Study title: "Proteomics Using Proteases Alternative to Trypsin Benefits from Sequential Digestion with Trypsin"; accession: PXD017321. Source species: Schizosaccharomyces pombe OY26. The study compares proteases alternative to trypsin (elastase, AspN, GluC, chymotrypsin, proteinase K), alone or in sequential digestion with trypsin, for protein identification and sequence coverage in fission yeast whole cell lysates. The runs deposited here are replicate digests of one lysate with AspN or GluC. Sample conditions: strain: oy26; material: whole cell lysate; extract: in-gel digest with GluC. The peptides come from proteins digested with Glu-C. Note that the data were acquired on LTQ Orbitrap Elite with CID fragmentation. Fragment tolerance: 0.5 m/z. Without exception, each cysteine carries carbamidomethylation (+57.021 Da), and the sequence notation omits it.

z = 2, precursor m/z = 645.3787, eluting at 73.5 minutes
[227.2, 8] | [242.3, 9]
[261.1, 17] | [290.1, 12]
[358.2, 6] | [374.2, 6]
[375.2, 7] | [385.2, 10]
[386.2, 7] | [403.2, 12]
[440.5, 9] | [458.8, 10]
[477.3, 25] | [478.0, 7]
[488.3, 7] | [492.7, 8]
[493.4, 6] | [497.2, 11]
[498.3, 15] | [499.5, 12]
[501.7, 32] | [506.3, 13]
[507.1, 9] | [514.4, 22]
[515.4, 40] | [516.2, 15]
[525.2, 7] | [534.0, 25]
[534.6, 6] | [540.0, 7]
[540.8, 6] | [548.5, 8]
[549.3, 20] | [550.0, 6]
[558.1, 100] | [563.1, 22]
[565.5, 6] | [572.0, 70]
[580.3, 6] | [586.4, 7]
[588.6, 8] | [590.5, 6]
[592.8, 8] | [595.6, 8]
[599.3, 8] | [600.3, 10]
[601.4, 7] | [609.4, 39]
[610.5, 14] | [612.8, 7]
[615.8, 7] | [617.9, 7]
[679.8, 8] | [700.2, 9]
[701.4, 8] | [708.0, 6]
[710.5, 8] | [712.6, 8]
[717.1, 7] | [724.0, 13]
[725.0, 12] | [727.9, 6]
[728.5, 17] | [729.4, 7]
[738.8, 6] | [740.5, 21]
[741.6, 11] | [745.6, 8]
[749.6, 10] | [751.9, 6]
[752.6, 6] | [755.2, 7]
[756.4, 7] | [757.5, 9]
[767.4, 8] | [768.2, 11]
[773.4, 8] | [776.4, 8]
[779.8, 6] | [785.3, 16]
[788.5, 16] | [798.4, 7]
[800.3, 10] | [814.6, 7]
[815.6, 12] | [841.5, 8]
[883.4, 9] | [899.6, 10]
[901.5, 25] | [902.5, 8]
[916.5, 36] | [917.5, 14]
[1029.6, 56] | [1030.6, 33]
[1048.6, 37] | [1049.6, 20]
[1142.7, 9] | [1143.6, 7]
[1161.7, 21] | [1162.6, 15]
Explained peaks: 261.1 = y(2) +LE | 374.2 = y(3) +L | 776.4 = y(7) | 1048.6 = y(10) +SGK | 1161.7 = y(11) +L | 242.3 = b(2) +KL | 514.4 = b(5) +SGK | 728.5 = b(7) +IT | 916.5 = b(9) +GM | 1029.6 = b(10) +L | 515.4 = b(10)^2+ | 1142.7 = b(11) +L | 572.0 = b(11)^2+ | 497.2 = b(5)-NH3 | 609.4 = b(6)-H2O | 710.5 = b(7)-H2O | 767.4 = b(8)-H2O | 358.2 = a(4) | 610.5 = b(6)-H2O iso1 | 729.4 = b(7) iso1 | 917.5 = b(9) iso1 | 1030.6 = b(10) iso1 | 1049.6 = y(10) iso1 | 1162.6 = y(11) iso1
Interpretation: KLSGKITGMLLE
Match confidence: confident
Chemical formula: C57H104N14O17S; Precursor error: +0.3 ppm; From protein: Polyadenylate-binding protein, cytoplasmic and nuclear (pab1, P31209); Location: 603-614; Neutral mass: 1288.743 Da; Order not fixed by the main ion series: S3-K5, I6-T7, G8-M9